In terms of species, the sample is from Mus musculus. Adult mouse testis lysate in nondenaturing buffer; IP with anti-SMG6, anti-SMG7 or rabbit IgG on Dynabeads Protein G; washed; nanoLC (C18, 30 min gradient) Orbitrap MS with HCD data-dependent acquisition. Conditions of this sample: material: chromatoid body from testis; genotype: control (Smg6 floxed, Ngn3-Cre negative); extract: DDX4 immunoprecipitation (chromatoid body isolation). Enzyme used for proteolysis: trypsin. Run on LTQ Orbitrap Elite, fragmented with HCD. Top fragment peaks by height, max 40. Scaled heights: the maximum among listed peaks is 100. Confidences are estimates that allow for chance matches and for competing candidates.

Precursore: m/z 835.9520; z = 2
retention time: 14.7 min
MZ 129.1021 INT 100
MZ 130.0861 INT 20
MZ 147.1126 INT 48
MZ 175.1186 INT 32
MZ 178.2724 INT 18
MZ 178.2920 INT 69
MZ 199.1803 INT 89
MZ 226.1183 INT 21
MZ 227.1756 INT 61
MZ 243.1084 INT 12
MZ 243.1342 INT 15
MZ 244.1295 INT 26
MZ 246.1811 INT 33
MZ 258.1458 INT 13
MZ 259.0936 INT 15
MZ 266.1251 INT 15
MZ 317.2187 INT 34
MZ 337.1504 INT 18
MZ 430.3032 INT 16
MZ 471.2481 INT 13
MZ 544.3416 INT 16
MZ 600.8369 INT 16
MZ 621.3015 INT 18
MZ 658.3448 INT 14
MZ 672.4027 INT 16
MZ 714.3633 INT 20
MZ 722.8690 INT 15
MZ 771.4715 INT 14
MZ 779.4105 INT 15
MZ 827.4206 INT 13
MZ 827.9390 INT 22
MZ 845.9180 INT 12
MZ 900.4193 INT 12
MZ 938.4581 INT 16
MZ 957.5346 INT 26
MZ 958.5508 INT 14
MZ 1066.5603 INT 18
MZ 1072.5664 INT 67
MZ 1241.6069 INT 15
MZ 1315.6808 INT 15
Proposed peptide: LLEDRSGEVQNLAVK
Confidence in the match: high
PTMs: none | Calculated mass: 1669.8999 Da | Precursor error: -6.3 ppm | Bond coverage: 12 of 14 | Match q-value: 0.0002 | Source protein: Cullin-associated NEDD8-dissociated protein 2 (Cand2, Q6ZQ73) | Residues: 56-70 | Precursor neutral mass: 1669.889 Da
Annotation: 129.1021 [y1-H2O], 130.0861 [y1-NH3], 147.1126 [y1], 199.1803 [a2], 227.1756 [b2], 243.1084 [int(QN)], 243.1342 [int(LE)], 246.1811 [y2], 317.2187 [y3], 430.3032 [y4], 471.2481 [b4], 544.3416 [y5], 600.8369 [y11^2], 621.3015 [b11^2], 658.3448 [y12^2], 672.4027 [y6], 714.3633 [y13-NH3^2], 722.8690 [y13^2], 771.4715 [y7], 779.4105 [y14^2], 957.5346 [y9], 1241.6069 [b11], 1315.6808 [y12]